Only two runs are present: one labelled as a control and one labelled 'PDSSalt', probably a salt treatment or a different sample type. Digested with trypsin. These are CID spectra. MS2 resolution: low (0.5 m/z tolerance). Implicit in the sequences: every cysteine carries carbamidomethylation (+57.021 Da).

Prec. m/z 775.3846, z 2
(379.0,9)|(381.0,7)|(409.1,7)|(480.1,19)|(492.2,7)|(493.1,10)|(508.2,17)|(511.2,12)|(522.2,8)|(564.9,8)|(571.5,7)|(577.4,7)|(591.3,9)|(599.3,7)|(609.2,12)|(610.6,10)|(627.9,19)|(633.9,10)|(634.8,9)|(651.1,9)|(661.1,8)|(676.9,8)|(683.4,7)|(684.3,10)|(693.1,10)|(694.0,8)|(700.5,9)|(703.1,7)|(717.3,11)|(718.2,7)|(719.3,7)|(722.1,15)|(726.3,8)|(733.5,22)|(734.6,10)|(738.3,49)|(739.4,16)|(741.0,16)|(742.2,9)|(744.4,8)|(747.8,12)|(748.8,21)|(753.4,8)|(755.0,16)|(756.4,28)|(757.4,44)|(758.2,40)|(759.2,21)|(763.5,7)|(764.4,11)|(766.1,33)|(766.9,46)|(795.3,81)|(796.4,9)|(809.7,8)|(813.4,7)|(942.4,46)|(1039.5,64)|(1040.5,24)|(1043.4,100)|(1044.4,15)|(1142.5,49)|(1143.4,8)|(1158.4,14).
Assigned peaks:
599.3  y5
700.5  y6
942.4  y8
1039.5  y9
577.4  y10++
627.9  y11++
684.3  y12++
511.2  b5
683.4  y6-NH3
493.1  b5-H2O
591.3  b6-NH3
766.1  p-H2O++
1040.5  y9 13C
Putative peptide: [Gln->pyro-Glu]-QAITNPQNTFFGTK 99%
Molecular formula: C70H104N18O22
Intensity explained: 22%
Observed mass: 1548.755 Da
Order not shown by the fragments: Q1-A2, Q7-N8, F10-K14